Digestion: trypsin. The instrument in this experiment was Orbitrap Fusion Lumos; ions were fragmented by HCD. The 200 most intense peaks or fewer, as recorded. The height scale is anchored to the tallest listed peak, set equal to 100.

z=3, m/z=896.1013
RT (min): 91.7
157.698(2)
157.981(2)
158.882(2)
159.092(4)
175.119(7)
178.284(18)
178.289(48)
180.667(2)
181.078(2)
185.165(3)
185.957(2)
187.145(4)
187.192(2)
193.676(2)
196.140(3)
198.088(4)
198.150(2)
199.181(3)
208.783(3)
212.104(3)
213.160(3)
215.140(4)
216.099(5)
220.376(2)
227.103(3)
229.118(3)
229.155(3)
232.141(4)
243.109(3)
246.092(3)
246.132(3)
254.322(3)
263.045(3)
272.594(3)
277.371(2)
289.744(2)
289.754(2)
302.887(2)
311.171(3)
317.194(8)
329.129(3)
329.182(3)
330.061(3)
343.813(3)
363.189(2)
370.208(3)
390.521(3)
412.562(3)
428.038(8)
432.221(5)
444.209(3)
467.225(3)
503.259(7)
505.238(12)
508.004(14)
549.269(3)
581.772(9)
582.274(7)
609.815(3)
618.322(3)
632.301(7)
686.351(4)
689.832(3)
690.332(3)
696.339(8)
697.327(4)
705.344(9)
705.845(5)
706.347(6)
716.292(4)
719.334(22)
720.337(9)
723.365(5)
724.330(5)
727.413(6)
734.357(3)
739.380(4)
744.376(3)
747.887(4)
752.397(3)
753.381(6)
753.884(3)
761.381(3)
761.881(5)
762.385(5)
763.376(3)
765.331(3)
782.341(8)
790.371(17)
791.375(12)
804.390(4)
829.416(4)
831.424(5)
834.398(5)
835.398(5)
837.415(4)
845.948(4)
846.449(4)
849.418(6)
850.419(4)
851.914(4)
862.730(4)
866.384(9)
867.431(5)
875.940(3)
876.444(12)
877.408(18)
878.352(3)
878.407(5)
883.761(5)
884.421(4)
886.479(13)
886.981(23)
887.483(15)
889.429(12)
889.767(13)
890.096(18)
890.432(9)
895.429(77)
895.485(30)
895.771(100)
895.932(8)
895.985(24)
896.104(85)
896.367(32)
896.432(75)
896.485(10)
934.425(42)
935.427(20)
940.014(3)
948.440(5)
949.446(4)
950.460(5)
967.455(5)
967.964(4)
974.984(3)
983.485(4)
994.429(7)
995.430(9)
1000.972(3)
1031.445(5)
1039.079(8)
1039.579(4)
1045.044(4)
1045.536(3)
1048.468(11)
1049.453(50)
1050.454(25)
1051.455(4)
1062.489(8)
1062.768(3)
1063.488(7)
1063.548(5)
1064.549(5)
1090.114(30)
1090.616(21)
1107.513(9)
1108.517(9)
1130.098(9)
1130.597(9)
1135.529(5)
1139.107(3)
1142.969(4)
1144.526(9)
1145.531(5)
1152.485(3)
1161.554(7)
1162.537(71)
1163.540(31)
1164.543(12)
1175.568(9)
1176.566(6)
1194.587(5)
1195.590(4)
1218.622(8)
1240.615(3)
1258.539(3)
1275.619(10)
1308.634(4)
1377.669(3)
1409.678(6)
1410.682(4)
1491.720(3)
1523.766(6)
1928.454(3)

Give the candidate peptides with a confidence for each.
{"IEKDWYTLM[Oxidation]NTIIN[Deamidated]GSASEADAAR": "95%"}

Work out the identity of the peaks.
- 175.119: y1 +R
- 317.194: y3 +AA
- 432.221: y4 +D
- 503.259: y5 +A
- 632.301: y6 +E
- 719.334: y7 +S
- 790.371: y8 +A
- 877.408: y9 +S
- 934.425: y10 +G
- 1049.453: y11 +N[Deamidated]
- 1162.537: y12 +I
- 581.772: y12 2+
- 1275.619: y13 +I
- 835.398: b6
- 1031.445: y11-H2O
- 1144.526: y12-H2O
- 697.327: b11-H2O 2+
- 215.140: a2
- 198.088: internal GSA-H2O
- 216.099: internal GSA
- 311.171: internal NTI-H2O
- 329.182: internal NTI
- 159.092: immonium W
- 582.274: y12 2+ iso1
- 720.337: y7 iso1
- 791.375: y8 iso1
- 878.407: y9 iso1
- 935.427: y10 iso1
- 1050.454: y11 iso1
- 1051.455: y11 iso2
- 1145.531: y12-H2O iso1
- 1163.540: y12 iso1
- 1164.543: y12 iso2

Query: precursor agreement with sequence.
That is an error of +8.5 ppm, since the calculated m/z is 896.0937.

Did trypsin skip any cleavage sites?
The sequence shows 1: after K3.

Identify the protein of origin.
Stringent starvation protein A (sspA, P0ACA5), residues 106 to 129.

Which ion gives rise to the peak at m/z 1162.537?
mz=1162.537; ion=y12; description=the last 12 residues (INGSASEADAAR), charge 1+